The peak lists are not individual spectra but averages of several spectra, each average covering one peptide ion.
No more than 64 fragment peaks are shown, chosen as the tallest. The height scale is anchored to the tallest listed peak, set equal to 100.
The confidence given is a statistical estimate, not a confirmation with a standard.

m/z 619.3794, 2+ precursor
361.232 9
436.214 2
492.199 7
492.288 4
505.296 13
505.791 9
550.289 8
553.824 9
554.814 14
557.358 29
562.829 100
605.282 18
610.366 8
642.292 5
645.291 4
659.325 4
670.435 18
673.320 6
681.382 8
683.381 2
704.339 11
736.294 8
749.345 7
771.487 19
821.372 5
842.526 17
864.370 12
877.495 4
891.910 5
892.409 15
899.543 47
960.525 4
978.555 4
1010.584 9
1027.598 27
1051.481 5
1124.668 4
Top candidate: LPQGATLPVTLK
Confidence: 0.99
Formula: C57H100N14O16 | Calculated mass: 1236.7442 Da | Share of listed intensity explained: 72% | Bonds covered: 9 of 11
Explained peaks: 361.232: y(3) | 505.296: y(10)-H2O^2+ | 505.791: y(10)-NH3^2+ | 550.289: b(6)-H2O | 553.824: y(11)-H2O^2+ | 557.358: y(5) | 562.829: y(11)^2+ | 610.366: precursor-H2O^2+ | 670.435: y(6) | 681.382: b(7) | 771.487: y(7) | 842.526: y(8) | 877.495: b(9) | 899.543: y(9) | 960.525: b(10)-H2O | 978.555: b(10) | 1010.584: y(10)-NH3 | 1027.598: y(10) | 1124.668: y(11)

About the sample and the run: The sample is from Zea mays. The data were collected using CID fragmentation.